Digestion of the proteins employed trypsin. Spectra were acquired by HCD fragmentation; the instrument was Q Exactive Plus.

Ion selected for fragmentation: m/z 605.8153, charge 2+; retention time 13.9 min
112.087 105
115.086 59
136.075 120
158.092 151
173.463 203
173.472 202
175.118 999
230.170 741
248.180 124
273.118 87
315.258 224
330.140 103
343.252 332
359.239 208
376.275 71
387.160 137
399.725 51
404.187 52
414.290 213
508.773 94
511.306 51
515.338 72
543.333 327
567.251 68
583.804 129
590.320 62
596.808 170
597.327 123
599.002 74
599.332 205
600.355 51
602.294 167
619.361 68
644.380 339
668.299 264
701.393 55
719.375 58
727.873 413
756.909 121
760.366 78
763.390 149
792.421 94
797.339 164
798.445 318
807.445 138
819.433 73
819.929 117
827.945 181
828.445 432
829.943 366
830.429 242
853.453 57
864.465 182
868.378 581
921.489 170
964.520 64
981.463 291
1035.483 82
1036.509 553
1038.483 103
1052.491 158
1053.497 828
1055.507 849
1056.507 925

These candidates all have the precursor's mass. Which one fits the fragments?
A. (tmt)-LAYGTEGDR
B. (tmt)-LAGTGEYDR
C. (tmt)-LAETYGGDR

(tmt)-LAETYGGDR, option C.

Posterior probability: 0.99
Peak annotations: y1 175.12 | cleaved tag 230.17 | y8 868.38 | b8 1036.51 | b4 644.38 | b1 343.25 | b3 543.33 | y6 668.30 | a1 315.26 | b2 414.29 | b6 864.47 | prec-H2O 2+ 596.81 | b7 921.49 | y7 797.34 | y1-NH3 158.09 | b5 807.45 | y4-NH3 387.16 | imm(Y) 136.08 | imm(R-NH3) 112.09 | y3-NH3 330.14 | y2-NH3 273.12 | a3 515.34 | y5 567.25 | y4 404.19
Probably co-isolated: (tmt)-QEDGTVRPGLGDAIR [z=3] - y3 359.24 | b3 602.29 | y7 701.39 | b5 760.37 | y8 798.45